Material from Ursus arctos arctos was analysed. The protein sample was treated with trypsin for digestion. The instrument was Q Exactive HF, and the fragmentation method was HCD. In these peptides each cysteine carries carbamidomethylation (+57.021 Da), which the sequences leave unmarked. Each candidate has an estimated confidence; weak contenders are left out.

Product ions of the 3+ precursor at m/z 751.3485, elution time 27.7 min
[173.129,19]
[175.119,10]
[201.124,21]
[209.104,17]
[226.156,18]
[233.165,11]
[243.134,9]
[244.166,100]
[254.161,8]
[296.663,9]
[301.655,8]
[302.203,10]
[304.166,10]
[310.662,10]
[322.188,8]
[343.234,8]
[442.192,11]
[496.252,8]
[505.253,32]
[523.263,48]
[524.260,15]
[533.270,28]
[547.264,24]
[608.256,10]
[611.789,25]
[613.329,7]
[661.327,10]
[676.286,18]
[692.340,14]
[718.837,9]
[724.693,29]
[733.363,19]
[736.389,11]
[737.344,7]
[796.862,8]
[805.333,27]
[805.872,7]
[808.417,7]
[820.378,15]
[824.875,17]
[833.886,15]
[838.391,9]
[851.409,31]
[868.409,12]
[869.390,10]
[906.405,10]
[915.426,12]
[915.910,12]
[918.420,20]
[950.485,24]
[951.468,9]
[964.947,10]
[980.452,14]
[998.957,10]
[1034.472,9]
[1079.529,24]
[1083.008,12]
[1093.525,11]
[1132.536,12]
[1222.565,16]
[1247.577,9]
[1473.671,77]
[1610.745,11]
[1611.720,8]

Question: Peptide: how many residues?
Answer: 20 residues long.

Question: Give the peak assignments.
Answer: 175.12 [y1], 304.17 [y2], 442.19 [int(PASAD)], 676.29 [y5], 737.34 [y12(2+)], 796.86 [y13-18(2+)], 805.33 [y6], 805.87 [y13(2+)], 918.42 [y7], 998.96 [y17(2+)], 1034.47 [y18(2+)], 1083.01 [y19(2+)], 1132.54 [y9], 1247.58 [y10], 1473.67 [y12], 1610.75 [y13]

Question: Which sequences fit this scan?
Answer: SPASADIHPEDTLLEENEER, 99%

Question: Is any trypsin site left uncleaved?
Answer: There are none.

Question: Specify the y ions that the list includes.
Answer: y1, y2, y5, y6, y7, y9, y10, y12, y13, y17, y18 and y19.

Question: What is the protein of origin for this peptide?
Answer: Parvin beta (PARVB, A0A452RZ99, Ursus americanus), residues 49 to 68; number of other genes with the same peptide: 1.

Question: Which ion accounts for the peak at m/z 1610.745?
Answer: That peak, m/z 1610.745, is y13: the last 13 residues (HPEDTLLEENEER), charge 1+.